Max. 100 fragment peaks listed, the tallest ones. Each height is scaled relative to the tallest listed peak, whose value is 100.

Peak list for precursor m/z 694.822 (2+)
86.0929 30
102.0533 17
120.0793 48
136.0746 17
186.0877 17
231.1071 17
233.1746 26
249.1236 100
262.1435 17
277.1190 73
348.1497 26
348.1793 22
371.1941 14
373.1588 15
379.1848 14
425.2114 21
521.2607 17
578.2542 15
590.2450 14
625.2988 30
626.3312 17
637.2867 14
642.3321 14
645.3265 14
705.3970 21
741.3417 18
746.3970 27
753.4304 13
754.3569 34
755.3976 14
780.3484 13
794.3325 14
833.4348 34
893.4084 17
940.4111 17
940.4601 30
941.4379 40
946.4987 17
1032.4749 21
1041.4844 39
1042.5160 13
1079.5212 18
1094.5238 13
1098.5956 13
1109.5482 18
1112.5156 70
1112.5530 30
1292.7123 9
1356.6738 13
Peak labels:
* 262.1435 = y2 +DK
* 425.2114 = y3 +Y
* 754.3569 = y6 +ETV
* 1041.4844 = y8 +TW
* 1112.5156 = y9 +A
* 277.1190 = b2 +FE
* 348.1497 = b3 +A
* 1094.5238 = y9-H2O
* 249.1236 = a2
* 102.0533 = imm(E)
* 120.0793 = imm(F)
* 136.0746 = imm(Y)
Putative IDs:
1) FEATWETVYDK, very high, 98%
Monoisotopic mass: 1387.6296 Da
Intensity explained: 40%
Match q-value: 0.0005
Protein match: Adhesion G protein-coupled receptor L2 (ADGRL2, O95490)
Order taken from the database: F1-E2, T4-W5, E6-V8, D10-K11

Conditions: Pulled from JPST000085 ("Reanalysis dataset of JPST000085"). The biological source of the sample is Homo sapiens. Deep single-shot proteome profiling of a human induced pluripotent stem cell line using a two-meter monolithic silica C18 capillary column without prefractionation. There are no experimental groups; runs appear to be repeated analyses of three samples. Sample conditions: strain: 585A1 induced pluripotent stem cell line; material: cells. The digesting enzyme was trypsin. Spectrometer: TripleTOF 5600.